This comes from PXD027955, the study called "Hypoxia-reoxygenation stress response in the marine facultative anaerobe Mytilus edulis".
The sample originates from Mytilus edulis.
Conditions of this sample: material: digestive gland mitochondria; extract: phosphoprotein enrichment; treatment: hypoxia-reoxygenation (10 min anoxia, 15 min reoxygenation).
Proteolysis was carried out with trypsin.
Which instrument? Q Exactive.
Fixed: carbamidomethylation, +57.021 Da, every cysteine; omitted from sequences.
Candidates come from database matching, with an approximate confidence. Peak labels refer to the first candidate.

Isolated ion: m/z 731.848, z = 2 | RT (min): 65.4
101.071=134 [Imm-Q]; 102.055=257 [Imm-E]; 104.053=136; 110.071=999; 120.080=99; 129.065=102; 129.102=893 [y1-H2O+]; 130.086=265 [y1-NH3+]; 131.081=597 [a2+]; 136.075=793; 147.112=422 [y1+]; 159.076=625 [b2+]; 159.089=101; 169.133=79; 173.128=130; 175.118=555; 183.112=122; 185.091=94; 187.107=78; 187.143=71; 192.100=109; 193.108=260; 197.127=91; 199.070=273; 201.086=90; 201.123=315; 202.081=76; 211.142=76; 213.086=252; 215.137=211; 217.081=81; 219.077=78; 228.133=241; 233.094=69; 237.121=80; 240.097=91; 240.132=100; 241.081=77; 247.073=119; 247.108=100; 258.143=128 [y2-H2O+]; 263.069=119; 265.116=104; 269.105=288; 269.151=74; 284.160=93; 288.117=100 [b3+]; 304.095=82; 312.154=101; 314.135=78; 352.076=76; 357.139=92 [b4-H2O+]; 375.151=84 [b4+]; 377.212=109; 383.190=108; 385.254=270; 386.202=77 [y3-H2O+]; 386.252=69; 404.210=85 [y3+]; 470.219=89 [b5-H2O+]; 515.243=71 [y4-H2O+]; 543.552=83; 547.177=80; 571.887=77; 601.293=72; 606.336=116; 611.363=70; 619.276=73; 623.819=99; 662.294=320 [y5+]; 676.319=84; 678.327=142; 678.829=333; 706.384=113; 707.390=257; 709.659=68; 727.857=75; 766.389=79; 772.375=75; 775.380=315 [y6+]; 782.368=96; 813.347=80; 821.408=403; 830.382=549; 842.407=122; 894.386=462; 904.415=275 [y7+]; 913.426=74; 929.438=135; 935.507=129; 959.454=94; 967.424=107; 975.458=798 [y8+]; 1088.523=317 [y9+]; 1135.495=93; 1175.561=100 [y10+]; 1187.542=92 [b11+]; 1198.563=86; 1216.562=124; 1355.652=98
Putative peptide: SAESLAEIEEQEK - 0.99
Mods: none | Monoisotopic mass: 1461.6835 Da | Cleavages seen: 10 of 12 | Precursor neutral mass: 1461.681 Da | Order taken from the database: S1-A2